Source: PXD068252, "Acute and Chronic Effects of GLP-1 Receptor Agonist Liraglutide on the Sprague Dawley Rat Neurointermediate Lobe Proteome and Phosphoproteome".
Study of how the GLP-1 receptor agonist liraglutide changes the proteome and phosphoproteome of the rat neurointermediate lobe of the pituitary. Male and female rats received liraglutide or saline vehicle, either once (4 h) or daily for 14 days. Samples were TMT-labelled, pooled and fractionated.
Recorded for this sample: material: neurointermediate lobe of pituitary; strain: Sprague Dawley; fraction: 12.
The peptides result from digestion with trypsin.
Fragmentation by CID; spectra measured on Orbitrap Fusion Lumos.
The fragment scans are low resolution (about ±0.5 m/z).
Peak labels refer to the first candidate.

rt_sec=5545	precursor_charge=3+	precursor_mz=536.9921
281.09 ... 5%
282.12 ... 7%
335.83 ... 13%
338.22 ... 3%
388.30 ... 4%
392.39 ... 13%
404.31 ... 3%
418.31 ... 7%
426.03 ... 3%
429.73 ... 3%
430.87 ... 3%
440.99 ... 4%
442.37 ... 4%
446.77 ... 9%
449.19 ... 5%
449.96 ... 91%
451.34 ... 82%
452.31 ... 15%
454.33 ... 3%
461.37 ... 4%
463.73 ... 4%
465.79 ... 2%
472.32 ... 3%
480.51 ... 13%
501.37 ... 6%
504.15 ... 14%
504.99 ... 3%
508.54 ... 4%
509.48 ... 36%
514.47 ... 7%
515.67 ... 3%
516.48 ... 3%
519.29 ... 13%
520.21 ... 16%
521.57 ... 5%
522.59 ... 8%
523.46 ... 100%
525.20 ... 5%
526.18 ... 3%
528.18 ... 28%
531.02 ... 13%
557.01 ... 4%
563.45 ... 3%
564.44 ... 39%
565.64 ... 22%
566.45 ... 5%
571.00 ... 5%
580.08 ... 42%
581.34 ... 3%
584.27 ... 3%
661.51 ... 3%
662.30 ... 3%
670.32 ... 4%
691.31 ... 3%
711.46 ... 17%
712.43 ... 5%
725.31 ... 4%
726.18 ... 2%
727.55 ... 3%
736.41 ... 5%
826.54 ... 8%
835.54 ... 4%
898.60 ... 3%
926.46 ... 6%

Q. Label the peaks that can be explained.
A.
451.34: y1
564.44: y2
711.46: y3
826.54: y4
528.18: y6^2+
442.37: b1
670.32: b3
335.83: b3^2+
392.39: b4^2+
898.60: b5
449.96: b5^2+
523.46: b6^2+
580.08: b7^2+
519.29: y6-NH3^2+ or y6-H2O^2+
531.02: prec-H2O^3+
452.31: y1 M+1
712.43: y3 M+1

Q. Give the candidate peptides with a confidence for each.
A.
  [TMTpro]-HLDLDFLK[TMTpro]	0.99

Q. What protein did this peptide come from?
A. KN motif and ankyrin repeat domains 4 (Kank4, D4A6X3), residues 44 to 51; number of other genes with the same peptide: 1.

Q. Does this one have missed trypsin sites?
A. No, none.

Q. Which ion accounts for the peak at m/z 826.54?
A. The ion y4 accounts for m/z 826.54: the last 4 residues (DFLK), charge 1+.

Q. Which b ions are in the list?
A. b1, b3, b4, b5, b6 and b7.